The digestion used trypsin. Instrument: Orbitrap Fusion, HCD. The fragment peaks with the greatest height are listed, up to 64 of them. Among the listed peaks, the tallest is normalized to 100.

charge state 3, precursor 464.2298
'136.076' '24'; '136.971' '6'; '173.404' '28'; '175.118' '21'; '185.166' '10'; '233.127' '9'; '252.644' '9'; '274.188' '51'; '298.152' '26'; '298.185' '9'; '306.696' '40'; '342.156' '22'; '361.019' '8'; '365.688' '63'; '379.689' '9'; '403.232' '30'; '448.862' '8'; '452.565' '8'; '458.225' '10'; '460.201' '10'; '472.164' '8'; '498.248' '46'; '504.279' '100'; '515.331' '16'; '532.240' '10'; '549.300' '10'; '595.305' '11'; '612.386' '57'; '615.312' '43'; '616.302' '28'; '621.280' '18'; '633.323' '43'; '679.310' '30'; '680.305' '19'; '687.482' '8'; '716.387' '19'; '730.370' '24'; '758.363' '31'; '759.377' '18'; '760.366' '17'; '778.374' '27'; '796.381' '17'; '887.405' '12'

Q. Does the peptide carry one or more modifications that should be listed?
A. Yes. Modification list: deamidation on Q8.

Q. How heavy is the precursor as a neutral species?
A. Taking the proton mass 1.00728 off the m/z and then multiplying by 3 gives 1389.668 Da.

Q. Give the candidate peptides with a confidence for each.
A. GFHVGPYQ(deam)TEVR (very high)

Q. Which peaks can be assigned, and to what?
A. 175.118 (y1 +R) | 274.188 (y2 +V) | 403.232 (y3 +E) | 504.279 (y4 +T) | 252.644 (y4(2+)) | 633.323 (y5 +Q(deam)) | 796.381 (y6 +Y) | 342.156 (b3 +GFH) | 498.248 (b5 +VG) | 595.305 (b6 +P) | 298.152 (b6(2+)) | 758.363 (b7 +Y) | 379.689 (b7(2+)) | 887.405 (b8 +Q(deam)) | 615.312 (y5-H2O) | 616.302 (y5-NH3) | 778.374 (y6-H2O) | 730.370 (a7) | 458.225 (precursor-H2O(3+)) | 136.076 (imm(Y))

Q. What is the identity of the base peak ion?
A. The ion at m/z 504.279 is y4, corresponding to the last 4 residues (TEVR), charge 1+.

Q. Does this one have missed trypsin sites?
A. No site was missed.